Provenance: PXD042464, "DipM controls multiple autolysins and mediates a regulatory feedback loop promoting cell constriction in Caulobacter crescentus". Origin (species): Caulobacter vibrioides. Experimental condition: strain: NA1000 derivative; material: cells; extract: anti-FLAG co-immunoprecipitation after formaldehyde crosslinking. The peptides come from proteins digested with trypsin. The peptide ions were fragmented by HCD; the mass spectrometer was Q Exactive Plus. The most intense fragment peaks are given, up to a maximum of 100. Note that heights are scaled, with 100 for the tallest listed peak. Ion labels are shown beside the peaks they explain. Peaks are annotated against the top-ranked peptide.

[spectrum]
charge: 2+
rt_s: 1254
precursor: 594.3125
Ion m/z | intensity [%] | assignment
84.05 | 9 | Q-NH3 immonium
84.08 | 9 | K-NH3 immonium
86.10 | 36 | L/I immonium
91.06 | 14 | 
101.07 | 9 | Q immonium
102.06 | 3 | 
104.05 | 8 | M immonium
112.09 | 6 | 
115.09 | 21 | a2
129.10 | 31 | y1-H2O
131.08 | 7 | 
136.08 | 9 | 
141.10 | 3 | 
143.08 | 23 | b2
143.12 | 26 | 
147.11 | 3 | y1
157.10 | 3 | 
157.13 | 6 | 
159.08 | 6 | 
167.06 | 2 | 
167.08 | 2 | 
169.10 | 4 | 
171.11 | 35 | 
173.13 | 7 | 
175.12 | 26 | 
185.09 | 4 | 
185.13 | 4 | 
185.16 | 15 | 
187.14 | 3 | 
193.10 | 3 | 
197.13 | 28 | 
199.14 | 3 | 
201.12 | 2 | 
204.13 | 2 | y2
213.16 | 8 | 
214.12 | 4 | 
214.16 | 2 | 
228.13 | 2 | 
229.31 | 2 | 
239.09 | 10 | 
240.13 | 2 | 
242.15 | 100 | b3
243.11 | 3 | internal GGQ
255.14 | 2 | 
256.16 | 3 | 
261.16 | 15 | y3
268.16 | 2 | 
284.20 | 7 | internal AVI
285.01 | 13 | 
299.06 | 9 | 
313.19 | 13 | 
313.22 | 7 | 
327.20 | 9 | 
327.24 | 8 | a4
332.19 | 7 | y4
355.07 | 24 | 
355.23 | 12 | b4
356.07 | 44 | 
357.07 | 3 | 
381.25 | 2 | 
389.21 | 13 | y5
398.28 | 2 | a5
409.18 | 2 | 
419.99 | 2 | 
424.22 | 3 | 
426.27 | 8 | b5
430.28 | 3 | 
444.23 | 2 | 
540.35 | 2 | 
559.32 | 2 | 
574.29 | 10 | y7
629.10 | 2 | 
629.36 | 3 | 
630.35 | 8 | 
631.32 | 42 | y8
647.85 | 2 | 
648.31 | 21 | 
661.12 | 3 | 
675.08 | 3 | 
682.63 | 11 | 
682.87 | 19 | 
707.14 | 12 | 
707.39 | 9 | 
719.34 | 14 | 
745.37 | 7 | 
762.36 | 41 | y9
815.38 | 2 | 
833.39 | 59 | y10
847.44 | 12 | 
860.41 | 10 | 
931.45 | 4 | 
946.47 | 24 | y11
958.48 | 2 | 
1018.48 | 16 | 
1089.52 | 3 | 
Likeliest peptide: AAVIAMGGQGAGGK - almost certain, 99%
PTMs: none
Calculated monoisotopic mass: 1186.6128 Da
Intensity explained: 47%
Bond coverage: 11 of 13
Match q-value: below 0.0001
Taxon: Caulobacter vibrioides
Order not fixed by the main ion series: G8-Q9
Probable co-eluting peptide: VAAVKAPGFGDR, 2+, precursor 594.33. Ions: b2 171.11, y1 175.12, b6 540.35, y6 648.31, y7 719.34, y8 847.44